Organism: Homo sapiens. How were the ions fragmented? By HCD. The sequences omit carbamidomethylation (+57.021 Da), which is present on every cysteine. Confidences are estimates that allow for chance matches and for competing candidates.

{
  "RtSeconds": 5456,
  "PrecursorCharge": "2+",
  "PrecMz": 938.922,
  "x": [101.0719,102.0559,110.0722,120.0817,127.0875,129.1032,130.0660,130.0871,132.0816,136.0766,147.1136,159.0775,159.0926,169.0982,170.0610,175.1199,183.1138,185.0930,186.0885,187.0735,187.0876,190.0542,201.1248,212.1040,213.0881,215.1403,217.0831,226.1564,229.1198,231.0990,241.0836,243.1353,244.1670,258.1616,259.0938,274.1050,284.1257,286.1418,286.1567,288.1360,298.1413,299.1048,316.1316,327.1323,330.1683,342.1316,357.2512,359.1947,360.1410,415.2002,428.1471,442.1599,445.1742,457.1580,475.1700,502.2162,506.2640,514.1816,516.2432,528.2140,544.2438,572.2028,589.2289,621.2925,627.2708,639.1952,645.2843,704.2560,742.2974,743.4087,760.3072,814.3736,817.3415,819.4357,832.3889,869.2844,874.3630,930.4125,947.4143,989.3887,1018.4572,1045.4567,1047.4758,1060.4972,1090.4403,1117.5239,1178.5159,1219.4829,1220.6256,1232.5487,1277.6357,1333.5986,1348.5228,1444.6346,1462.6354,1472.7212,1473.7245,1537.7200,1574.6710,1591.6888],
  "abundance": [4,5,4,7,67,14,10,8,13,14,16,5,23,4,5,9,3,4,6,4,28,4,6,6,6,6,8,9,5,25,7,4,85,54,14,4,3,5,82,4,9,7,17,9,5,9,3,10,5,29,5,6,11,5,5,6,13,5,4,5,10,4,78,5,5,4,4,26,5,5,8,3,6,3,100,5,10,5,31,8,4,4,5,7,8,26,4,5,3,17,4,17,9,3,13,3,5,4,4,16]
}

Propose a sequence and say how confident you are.
* VWEETDGLDPNDFDPK: 99%

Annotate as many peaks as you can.
832.3889  y7
244.1670  y2
286.1567  b2
589.2289  int. PNDFD
258.1616  a2
947.4143  y8
415.2002  b3
1117.5239  y10
231.0990  int. ET
159.0926  imm W
1232.5487  y11
1333.5986  y12
316.1316  int. WE
1591.6888  y14
147.1136  y1
129.1032  y1-H2O
259.0938  int. EE
506.2640  y4
1462.6354  y13
445.1742  int. WEE
359.1947  y3
544.2438  b4
327.1323  int. DPN
342.1316  int. EET-H2O
226.1564  y2-H2O
217.0831  int. TD
130.0871  y1-NH3
241.0836  int. EE-H2O
120.0817  imm F
1060.4972  y9
201.1248  int. LD-CO
817.3415  b7
213.0881  int. DP
442.1599  int. DPND
212.1040  int. PN
621.2925  y5
360.1410  int. EET
102.0559  imm E
229.1198  int. LD
475.1700  int. EETD
286.1418  int. DGL
185.0930  int. DP-CO
288.1360  int. WE-CO
1574.6710  y14-NH3
274.1050  int. TDG
1045.4567  b9
814.3736  y7-H2O
1444.6346  y13-H2O

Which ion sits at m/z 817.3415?
At m/z 817.3415 the ion is b7, which denotes the first 7 residues (VWEETDG), charge 1+.